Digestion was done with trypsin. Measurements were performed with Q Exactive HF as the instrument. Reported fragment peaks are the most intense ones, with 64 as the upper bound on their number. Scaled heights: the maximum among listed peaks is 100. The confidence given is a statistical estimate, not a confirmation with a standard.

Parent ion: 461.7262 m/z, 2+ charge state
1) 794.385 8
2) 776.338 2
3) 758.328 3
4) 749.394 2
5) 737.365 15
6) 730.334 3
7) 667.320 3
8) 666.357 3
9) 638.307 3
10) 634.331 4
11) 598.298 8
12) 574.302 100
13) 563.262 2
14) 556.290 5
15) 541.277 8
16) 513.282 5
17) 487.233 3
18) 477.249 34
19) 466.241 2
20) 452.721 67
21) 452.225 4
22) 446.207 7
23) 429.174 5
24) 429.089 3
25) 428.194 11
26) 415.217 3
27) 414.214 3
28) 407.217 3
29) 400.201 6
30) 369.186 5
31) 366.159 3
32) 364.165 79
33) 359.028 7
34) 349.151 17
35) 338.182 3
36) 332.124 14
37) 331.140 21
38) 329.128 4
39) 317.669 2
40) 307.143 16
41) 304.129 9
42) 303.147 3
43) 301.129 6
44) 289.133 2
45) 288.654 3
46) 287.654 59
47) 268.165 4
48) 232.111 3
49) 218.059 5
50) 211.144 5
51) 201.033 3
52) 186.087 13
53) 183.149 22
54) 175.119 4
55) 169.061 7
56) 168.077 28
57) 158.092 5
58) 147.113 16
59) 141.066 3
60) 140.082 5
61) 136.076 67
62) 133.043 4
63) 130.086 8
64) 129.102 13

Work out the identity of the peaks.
{"y(1) +K": 147.113, "y(2) +C[Carbamidomethyl]": 307.143, "y(3) +G": 364.165, "y(4) +I": 477.249, "y(5) +P": 574.302, "y(5)^2": 287.654, "y(6) +Y": 737.365, "y(6)^2": 369.186, "y(7) +G": 794.385, "b(2) +QG": 186.087, "b(3) +Y": 349.151, "b(4) +P": 446.207, "b(7) +IGC[Carbamidomethyl]": 776.338, "y(1)-H2O": 129.102, "y(1)-NH3": 130.086, "y(2)-H2O": 289.133, "b(2)-H2O": 168.077, "b(2)-NH3": 169.061, "b(3)-H2O": 331.140, "b(3)-NH3": 332.124, "b(4)-H2O": 428.194, "b(4)-NH3": 429.174, "b(5)-H2O": 541.277, "b(6)-H2O": 598.298, "b(7)-H2O": 758.328, "a(2)": 158.092, "parent-H2O^2": 452.721, "PI-CO internal": 183.149, "PI internal": 211.144, "GC[Carbamidomethyl] internal": 218.059, "PIG internal": 268.165, "imm C(cam)": 133.043, "imm Y": 136.076}

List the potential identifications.
#1 QGYPIGC[Carbamidomethyl]K (prob. 99%)

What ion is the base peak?
m/z 574.302 is identified as y(5), representing the last 5 residues (PIGCK), charge 1+.

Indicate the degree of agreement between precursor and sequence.
The calculated m/z comes out at 461.7262, for an error of 0.0 ppm.

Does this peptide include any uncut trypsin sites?
None.